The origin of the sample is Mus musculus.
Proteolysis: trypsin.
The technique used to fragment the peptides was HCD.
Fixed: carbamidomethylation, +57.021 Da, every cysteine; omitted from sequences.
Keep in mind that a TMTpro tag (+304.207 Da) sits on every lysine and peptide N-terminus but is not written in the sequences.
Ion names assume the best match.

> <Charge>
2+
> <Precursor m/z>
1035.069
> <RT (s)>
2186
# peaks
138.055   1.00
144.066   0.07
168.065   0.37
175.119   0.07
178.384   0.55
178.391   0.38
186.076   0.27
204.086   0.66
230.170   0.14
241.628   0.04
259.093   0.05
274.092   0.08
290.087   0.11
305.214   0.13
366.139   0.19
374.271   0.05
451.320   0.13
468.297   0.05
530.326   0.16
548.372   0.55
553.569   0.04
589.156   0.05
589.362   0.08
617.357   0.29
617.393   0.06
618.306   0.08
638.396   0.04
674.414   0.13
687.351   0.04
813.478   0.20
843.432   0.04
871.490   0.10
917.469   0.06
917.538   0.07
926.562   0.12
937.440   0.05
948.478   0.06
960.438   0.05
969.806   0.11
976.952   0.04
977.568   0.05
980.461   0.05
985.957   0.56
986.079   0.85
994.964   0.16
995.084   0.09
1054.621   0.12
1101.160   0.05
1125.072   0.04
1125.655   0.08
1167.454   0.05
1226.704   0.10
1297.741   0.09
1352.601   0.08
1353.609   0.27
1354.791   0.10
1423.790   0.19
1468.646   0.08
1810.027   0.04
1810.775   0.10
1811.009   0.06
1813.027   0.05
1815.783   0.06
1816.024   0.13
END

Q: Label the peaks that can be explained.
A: intact tag (305.214), a1 (374.271), y1 (451.320), b2 (530.326), y2 (548.372), a3 (589.362), b3 (617.357), y3-H3PO4 (617.393), y4-H3PO4 (674.414), b5 (813.478), y5 (843.432), y7-H3PO4 (917.538), b6 (926.562), p-H3PO4^2 (986.079), b7 (1054.621), b8 (1125.655), b9 (1226.704), b10 (1297.741), b12-H3PO4 (1423.790)

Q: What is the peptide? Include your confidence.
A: PQSPVIQATAGS[Phospho]PK [99%]

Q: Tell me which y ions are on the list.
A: y1, y2 and y5.

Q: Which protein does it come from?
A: Brefeldin A-inhibited guanine nucleotide-exchange protein 2 (Arfgef2, A2A5R2), residues 216 to 229.

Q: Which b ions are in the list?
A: b2, b3, b5, b6, b7, b8, b9 and b10.

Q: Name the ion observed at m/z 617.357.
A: The peak at m/z 617.357 belongs to b3, i.e. the first 3 residues (PQS), charge 1+.